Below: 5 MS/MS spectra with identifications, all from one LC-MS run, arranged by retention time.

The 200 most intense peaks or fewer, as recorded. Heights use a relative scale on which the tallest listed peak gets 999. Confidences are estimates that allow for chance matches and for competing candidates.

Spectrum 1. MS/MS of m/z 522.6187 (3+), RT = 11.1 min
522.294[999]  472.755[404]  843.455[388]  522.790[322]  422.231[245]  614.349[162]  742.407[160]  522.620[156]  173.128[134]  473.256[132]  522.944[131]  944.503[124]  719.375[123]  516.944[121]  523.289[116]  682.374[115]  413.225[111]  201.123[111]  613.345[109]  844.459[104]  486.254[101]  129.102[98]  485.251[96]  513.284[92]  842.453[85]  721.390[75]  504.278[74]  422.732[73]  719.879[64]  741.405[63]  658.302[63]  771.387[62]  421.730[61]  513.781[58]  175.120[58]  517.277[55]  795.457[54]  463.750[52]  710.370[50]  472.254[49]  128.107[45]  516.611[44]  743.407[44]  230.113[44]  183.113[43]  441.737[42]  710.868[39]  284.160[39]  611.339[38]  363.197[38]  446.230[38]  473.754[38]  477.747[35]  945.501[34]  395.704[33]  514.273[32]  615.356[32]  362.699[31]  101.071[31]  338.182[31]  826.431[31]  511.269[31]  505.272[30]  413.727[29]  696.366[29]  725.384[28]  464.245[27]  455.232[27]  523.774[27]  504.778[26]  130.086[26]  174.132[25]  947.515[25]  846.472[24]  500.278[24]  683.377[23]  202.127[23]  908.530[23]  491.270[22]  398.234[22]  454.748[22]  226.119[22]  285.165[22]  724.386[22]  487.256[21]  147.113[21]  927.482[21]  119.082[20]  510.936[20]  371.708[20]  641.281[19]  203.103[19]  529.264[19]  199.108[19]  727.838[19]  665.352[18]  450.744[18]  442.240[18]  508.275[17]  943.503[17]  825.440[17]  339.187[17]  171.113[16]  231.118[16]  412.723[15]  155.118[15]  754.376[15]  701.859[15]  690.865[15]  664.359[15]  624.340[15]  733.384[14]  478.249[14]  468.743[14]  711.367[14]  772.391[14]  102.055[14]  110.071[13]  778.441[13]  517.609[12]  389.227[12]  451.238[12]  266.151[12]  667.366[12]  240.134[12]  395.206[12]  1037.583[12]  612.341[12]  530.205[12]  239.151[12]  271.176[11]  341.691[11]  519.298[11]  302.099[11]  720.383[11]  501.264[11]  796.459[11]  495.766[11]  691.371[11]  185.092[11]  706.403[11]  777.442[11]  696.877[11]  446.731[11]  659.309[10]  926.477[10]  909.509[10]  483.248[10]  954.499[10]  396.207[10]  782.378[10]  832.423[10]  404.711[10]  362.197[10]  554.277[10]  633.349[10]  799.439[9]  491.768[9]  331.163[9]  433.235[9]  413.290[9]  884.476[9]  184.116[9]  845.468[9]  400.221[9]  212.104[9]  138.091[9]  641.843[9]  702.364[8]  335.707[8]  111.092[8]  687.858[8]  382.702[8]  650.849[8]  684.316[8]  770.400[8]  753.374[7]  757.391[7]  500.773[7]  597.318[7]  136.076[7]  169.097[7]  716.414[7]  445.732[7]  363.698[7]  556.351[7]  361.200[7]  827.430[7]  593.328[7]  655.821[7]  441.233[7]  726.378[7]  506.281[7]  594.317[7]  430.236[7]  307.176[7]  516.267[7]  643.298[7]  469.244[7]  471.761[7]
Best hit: KGDEVEIIAGRNHK (prob. 99%)
Fragment matches:
- 147.11: y1
- 611.34: y5
- 682.37: y6
- 341.69: y6^2
- 795.46: y7
- 398.23: y7^2
- 1037.58: y9
- 519.30: y9^2
- 633.35: y11^2
- 690.87: y12^2
- 719.38: y13^2
- 529.26: b5
- 658.30: b6
- 771.39: b7
- 884.48: b8
- 641.84: b12^2
- 710.37: b13^2
- 129.10: y1-H2O
- 130.09: y1-NH3
- 665.35: y6-NH3
- 624.34: y11-H2O^2
- 169.10: b2-NH3
- 641.28: b6-NH3
- 753.37: b7-H2O
- 701.86: b13-NH3^2
- 501.26: a5
- 516.61: parent-H2O^3
- 516.94: parent-NH3^3
- 522.62: parent^3
- 102.06: imm E
- 110.07: imm H
- 517.28: parent-NH3^3 M+1
- 517.61: parent-NH3^3 M+2
- 612.34: y5 M+1
- 659.31: b6 M+1
- 683.38: y6 M+1
- 691.37: y12^2 M+1
- 702.36: b13-NH3^2 M+1
- 710.87: b13^2 M+1
- 711.37: b13^2 M+2
- 719.88: y13^2 M+1
- 720.38: y13^2 M+2
- 772.39: b7 M+1
- 796.46: y7 M+1
Likely also present: VTTQKFYR, charge 2, m/z 521.79; its peaks: y1 175.12, b2 201.12, y2 338.18, y3 485.25, y4 613.35, y5 741.41, y6 842.45, y7 943.50

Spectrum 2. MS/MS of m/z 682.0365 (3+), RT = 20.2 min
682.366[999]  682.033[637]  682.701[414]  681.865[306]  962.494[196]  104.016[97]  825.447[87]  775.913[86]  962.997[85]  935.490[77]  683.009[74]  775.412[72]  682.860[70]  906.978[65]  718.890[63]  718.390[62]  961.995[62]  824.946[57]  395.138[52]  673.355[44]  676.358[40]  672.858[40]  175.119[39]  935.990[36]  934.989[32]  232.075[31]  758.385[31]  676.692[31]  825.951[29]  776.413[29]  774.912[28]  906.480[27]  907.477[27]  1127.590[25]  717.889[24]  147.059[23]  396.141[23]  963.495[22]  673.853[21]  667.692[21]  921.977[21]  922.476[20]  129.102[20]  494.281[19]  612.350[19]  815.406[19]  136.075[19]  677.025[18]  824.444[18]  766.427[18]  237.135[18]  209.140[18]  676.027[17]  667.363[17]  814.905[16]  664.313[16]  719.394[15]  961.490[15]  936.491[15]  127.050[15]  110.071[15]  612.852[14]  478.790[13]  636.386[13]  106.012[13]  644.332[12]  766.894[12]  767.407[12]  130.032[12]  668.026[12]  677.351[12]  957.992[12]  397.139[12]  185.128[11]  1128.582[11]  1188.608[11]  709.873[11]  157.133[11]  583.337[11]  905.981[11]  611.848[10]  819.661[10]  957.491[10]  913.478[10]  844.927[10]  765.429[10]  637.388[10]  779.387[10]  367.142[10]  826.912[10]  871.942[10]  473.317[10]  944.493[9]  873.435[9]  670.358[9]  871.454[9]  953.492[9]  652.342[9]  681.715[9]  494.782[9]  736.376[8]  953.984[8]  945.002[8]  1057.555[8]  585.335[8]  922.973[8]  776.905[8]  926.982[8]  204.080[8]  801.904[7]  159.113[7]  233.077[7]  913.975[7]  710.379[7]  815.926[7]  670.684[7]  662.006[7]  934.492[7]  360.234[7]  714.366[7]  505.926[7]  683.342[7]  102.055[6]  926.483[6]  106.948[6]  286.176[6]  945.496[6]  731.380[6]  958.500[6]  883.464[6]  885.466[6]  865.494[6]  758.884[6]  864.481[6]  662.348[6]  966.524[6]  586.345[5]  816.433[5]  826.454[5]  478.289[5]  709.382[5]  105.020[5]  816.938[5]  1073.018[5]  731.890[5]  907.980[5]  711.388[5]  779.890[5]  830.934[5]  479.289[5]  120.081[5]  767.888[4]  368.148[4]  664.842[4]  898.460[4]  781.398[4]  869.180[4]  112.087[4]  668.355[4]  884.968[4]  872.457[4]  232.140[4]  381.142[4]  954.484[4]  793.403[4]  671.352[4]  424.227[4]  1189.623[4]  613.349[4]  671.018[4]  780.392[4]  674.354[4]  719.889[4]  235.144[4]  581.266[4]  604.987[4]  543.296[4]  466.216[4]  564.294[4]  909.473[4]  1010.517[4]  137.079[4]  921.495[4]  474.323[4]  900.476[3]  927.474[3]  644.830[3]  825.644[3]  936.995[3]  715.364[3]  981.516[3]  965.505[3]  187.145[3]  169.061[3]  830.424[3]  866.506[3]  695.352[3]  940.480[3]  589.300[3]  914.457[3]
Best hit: LATLAMRGNETFRHAVTR (prob. 90%)
Fragment matches:
- 175.12: y1
- 583.34: y5
- 494.28: y8^2
- 644.33: y11^2
- 185.13: b2
- 286.18: b3
- 1057.56: b10
- 731.38: b13^2
- 884.97: b16^2
- 935.49: b17^2
- 779.39: y13-NH3^2
- 814.91: y14-NH3^2
- 871.45: y15-NH3^2
- 921.98: y16-NH3^2
- 957.49: y17-NH3^2
- 826.91: b15-NH3^2
- 926.48: b17-H2O^2
- 157.13: a2
- 676.03: parent-H2O^3
- 676.36: parent-NH3^3
- 682.03: parent^3
- 102.06: imm E
- 110.07: imm H
- 112.09: imm R-NH3
- 120.08: imm F
- 494.78: y8^2 M+1
- 644.83: y11^2 M+1
- 676.69: parent-NH3^3 M+1
- 677.03: parent-NH3^3 M+2
- 682.37: parent^3 M+1
- 682.70: parent^3 M+2
- 779.89: y13-NH3^2 M+1
- 780.39: y13-NH3^2 M+2
- 815.41: y14-NH3^2 M+1
- 885.47: b16^2 M+1
- 922.48: y16-NH3^2 M+1
- 922.97: y16-NH3^2 M+2
- 926.98: b17-H2O^2 M+1
- 935.99: b17^2 M+1
- 936.49: b17^2 M+2
- 937.00: b17^2 M+3
- 957.99: y17-NH3^2 M+1
- 958.50: y17-NH3^2 M+2

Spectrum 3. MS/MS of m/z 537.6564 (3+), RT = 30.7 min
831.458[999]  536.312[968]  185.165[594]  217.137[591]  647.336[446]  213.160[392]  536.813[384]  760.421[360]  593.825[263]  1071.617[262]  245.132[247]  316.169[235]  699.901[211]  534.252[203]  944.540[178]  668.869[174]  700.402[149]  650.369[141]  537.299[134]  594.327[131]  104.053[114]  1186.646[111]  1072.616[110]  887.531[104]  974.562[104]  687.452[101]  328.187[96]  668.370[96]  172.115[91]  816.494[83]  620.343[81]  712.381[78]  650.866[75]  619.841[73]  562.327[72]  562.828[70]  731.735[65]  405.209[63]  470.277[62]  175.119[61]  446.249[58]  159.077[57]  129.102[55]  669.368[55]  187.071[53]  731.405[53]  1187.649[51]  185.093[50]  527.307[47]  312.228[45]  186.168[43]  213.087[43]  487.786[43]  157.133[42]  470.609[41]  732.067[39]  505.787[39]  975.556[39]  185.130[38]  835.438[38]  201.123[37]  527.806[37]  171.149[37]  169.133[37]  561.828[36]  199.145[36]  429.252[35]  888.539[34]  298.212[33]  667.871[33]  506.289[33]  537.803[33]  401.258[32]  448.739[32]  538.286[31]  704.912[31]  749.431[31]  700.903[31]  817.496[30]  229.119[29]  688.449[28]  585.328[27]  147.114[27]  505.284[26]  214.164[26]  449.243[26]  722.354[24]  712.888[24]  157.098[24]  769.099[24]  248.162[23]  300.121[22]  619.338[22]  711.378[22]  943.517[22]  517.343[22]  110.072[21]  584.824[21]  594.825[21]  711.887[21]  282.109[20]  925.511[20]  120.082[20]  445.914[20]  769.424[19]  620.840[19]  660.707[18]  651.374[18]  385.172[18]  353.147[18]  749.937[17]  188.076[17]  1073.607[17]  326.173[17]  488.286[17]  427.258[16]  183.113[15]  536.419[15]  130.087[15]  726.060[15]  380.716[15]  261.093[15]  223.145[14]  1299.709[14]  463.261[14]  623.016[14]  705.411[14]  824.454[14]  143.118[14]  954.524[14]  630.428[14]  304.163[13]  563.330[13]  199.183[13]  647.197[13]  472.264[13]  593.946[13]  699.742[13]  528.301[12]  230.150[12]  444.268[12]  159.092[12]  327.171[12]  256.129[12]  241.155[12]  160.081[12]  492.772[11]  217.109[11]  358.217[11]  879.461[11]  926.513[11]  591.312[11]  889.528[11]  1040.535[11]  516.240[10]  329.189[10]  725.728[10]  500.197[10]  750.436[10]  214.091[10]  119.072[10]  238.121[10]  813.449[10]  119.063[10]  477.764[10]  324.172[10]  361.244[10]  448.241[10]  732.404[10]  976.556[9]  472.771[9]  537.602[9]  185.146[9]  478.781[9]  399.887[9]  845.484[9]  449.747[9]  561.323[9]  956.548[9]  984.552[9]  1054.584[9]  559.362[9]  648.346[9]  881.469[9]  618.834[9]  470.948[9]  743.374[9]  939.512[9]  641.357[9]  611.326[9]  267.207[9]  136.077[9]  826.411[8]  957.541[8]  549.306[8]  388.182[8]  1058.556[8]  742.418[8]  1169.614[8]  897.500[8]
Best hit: LVVLDPSAEGLRLTK (prob. 99%)
Fragment matches:
- 147.11: y1
- 248.16: y2
- 361.24: y3
- 517.34: y4
- 630.43: y5
- 687.45: y6
- 816.49: y7
- 887.53: y8
- 444.27: y8^2
- 974.56: y9
- 487.79: y9^2
- 1071.62: y10
- 1186.65: y11
- 593.83: y11^2
- 650.37: y12^2
- 699.90: y13^2
- 749.43: y14^2
- 213.16: b2
- 312.23: b3
- 129.10: y1-H2O
- 130.09: y1-NH3
- 230.15: y2-H2O
- 956.55: y9-H2O
- 478.78: y9-H2O^2
- 1054.58: y10-NH3
- 527.31: y10-H2O^2
- 1169.61: y11-NH3
- 584.82: y11-H2O^2
- 641.36: y12-H2O^2
- 185.17: a2
- 238.12: int PSA-H2O
- 256.13: int PSA
- 282.11: int DPS-H2O
- 300.12: int DPS
- 326.17: int LDP
- 328.19: int VLD
- 385.17: int PSAE
- 427.26: int VVLD
- 186.17: a2 M+1
- 214.16: b2 M+1
- 329.19: int VLD M+1
- 488.29: y9^2 M+1
- 527.81: y10-H2O^2 M+1
- 585.33: y11-H2O^2 M+1
- 594.33: y11^2 M+1
- 594.83: y11^2 M+2
- 650.87: y12^2 M+1
- 651.37: y12^2 M+2
- 700.40: y13^2 M+1
- 700.90: y13^2 M+2
- 749.94: y14^2 M+1
- 750.44: y14^2 M+2
- 817.50: y7 M+1
- 888.54: y8 M+1
- 1072.62: y10 M+1
- 1187.65: y11 M+1
Likely also present: MLALLETER, charge 2, m/z 538.30; its peaks: y1 175.12, b2 245.13, y2 304.16, b3 316.17, y3 405.21, b4 429.25, y4 534.25, y5 647.34, y6 760.42, y7 831.46, y8 944.54

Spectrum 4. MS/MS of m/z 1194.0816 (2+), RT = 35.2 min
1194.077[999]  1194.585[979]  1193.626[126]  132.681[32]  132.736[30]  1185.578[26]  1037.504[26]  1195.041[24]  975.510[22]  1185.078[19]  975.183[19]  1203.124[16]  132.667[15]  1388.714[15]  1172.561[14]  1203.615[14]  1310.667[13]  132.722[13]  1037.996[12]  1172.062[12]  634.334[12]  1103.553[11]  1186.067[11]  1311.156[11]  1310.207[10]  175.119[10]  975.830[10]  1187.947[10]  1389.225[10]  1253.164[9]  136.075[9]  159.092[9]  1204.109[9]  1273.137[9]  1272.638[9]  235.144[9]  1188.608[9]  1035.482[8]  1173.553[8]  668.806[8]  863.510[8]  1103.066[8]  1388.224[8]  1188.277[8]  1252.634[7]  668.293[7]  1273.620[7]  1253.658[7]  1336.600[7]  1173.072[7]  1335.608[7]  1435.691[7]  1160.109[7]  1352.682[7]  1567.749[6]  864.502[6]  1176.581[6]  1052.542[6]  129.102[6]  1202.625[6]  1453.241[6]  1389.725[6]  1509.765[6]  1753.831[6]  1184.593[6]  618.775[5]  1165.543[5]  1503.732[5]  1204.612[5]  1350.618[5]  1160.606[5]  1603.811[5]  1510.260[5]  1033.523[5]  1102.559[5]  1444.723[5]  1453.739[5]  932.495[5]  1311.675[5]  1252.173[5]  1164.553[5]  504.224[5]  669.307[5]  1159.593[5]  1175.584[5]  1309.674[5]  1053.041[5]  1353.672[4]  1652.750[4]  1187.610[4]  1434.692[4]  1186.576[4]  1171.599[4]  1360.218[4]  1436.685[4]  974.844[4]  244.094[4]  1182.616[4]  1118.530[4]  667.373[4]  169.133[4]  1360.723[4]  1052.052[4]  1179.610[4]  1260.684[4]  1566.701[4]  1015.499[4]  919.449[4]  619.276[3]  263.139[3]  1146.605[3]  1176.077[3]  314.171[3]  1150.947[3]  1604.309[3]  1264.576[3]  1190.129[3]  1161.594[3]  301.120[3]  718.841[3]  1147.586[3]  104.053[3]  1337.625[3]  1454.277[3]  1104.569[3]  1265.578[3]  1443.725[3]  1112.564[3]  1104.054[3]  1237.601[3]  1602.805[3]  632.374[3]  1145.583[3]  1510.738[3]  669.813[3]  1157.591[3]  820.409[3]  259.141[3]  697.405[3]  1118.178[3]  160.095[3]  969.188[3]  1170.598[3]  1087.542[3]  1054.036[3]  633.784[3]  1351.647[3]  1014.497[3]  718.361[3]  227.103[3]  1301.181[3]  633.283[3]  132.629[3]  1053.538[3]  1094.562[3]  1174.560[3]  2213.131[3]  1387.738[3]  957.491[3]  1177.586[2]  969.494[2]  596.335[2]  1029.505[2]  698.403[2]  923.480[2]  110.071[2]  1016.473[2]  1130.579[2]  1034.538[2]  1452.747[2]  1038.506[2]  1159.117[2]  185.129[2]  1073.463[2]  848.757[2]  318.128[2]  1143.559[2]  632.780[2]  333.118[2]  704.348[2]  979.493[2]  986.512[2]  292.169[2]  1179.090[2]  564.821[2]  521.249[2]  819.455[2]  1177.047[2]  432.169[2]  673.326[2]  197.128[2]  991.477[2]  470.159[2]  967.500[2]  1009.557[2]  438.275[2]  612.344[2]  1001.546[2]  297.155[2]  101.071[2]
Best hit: LAEFGTVYRWEQSGELGGMTR (prob. 90%)
Fragment matches:
- 175.12: y1
- 521.25: y5
- 634.33: y6
- 820.41: y8
- 1035.48: y10
- 1164.55: y11
- 1350.62: y12
- 1037.50: y18^2
- 185.13: b2
- 314.17: b3
- 1352.68: b11
- 1567.75: b13
- 1753.83: b15
- 259.14: y2-NH3
- 504.22: y5-NH3
- 1652.75: y14-NH3
- 1185.08: parent-H2O^2
- 1194.08: parent^2
- 101.07: imm Q
- 104.05: imm M
- 136.08: imm Y
- 159.09: imm W
- 160.10: imm W M+1
- 1185.58: parent-H2O^2 M+1
- 1194.59: parent^2 M+1

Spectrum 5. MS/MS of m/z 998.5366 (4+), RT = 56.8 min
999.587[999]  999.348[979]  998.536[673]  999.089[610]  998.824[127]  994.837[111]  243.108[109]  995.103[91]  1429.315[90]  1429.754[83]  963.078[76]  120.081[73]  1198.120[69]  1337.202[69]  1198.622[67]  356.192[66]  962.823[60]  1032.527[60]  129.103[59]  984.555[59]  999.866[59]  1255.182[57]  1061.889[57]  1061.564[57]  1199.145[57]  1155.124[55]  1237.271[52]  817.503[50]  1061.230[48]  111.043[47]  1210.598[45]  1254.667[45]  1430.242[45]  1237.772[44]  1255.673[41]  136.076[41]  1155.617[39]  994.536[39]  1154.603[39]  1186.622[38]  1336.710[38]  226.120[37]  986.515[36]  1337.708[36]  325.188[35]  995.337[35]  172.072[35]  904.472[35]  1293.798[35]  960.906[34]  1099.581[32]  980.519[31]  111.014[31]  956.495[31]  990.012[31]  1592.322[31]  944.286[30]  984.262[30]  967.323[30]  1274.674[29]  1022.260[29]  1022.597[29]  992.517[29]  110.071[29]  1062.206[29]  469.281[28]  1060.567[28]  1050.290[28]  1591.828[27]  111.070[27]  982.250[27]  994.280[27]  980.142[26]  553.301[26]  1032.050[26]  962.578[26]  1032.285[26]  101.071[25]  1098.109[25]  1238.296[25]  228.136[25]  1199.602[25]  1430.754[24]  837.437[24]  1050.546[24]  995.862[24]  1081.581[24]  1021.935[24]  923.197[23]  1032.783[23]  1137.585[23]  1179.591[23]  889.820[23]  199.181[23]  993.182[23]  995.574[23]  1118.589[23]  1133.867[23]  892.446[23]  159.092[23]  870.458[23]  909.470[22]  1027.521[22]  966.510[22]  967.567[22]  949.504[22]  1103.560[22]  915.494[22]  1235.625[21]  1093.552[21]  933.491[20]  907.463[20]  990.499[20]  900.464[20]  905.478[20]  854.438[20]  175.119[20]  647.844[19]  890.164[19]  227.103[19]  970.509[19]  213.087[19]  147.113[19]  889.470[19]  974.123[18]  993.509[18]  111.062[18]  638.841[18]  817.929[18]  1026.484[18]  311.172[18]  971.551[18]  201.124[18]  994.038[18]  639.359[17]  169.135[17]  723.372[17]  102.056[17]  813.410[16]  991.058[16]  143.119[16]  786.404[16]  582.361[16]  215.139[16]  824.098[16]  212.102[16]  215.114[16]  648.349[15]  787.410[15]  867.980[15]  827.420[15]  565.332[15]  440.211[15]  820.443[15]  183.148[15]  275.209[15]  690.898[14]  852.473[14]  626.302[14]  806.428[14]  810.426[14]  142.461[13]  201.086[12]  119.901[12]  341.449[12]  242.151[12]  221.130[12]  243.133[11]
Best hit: NGAIILLDPQVWYLSGGGIISLNKMISEVEAAFTDKK (prob. 90%)
Fragment matches:
- 147.11: y1
- 275.21: y2
- 909.47: y8
- 1137.59: y10
- 1154.60: y22^2
- 1198.12: y23^2
- 1254.67: y24^2
- 1061.23: y29^3
- 1099.58: y30^3
- 172.07: b2
- 243.11: b3
- 356.19: b4
- 469.28: b5
- 582.36: b6
- 129.10: y1-H2O
- 311.17: y5-NH3^2
- 892.45: y8-NH3
- 1060.57: y19-NH3^2
- 565.33: b6-NH3
- 215.11: a3
- 994.04: parent-H2O^4
- 994.28: parent-NH3^4
- 998.54: parent^4
- 228.14: int GGI
- 242.15: int GAI
- 325.19: int PQV
- 787.41: int PQVWYL
- 101.07: imm Q
- 102.06: imm E
- 120.08: imm F
- 136.08: imm Y
- 159.09: imm W
- 994.54: parent-NH3^4 M+1
- 1061.56: y29^3 M+1
- 1061.89: y29^3 M+2
- 1198.62: y23^2 M+1

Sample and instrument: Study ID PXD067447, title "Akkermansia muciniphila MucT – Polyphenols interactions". The sample material stems from Akkermansia muciniphila ATCC BAA-835. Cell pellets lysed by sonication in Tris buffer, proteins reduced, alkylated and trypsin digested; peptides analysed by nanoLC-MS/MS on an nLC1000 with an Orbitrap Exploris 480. Sample conditions: strain: MucT (ATCC BAA-835); material: cells; medium: basal medium; treatment: vehicle control; time: 12 h. The digestion used trypsin. The instrument was Orbitrap Exploris 480, and the fragmentation method was HCD.